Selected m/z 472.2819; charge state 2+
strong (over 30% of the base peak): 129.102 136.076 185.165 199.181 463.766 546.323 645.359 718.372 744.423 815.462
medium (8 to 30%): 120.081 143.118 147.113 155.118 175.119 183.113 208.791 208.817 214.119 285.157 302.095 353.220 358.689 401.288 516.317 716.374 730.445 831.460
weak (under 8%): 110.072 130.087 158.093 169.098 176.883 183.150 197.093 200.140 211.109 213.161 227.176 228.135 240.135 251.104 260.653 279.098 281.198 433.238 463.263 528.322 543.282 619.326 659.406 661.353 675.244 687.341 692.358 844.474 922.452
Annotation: y1 175.119 | y3 401.288 | y4 516.317 | y5 645.359 | y6 744.423 | y7 815.462 | b2 200.140 | b5 543.282 | y1-NH3 158.093 | b2-NH3 183.113 | b3-H2O 281.198 | prec-NH3²⁺ 463.766
Assignment: KAVEDLIR, very strong
Modified residues: none | Elemental formula: C41H74N12O13 | Monoisotopic mass: 942.5498 Da | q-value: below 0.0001 | Protein: Cystathionine gamma-synthase (BSQ49_06490, A0A3S6QPD6) | Neutral mass: 942.549 Da | Order not fixed by the main ion series: none

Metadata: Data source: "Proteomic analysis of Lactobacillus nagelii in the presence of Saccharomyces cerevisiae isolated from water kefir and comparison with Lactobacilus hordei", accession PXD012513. Experimental condition: organism: Liquorilactobacillus hordei; strain: TMW 1.1822; material: whole culture cells; treatment: none (single culture); time: 10 hour; medium: water kefir medium. Proteins were digested with trypsin. MS instrument: Q Exactive HF | fragmentation: HCD.